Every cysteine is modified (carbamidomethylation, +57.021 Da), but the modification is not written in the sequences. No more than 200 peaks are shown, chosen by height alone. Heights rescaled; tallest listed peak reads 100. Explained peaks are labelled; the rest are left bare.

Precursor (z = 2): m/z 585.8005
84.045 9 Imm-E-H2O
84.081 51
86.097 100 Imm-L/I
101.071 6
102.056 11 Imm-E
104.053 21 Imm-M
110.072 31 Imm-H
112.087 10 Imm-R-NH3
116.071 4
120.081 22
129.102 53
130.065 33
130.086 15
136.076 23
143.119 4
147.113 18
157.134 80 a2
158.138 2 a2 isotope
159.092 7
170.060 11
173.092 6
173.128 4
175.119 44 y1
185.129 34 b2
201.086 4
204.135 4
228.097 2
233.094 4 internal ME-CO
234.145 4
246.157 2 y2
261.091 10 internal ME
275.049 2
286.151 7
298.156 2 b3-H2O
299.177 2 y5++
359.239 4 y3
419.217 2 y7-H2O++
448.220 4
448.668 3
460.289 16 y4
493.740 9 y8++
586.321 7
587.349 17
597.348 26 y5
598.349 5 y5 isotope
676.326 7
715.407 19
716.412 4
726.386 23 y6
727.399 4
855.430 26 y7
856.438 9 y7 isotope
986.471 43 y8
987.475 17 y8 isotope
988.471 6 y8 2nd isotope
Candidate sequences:
1. AIMEEHTLAR (0.99)
Modifications: none
Precursor mass error: +0.1 ppm
Share of listed intensity explained: 61%
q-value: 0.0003
Measured neutral mass: 1169.586 Da
Residues the ladder does not order: A1-I2

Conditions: Species sampled: Arabidopsis thaliana. Proteolytic enzyme: trypsin. Which instrument? Q Exactive.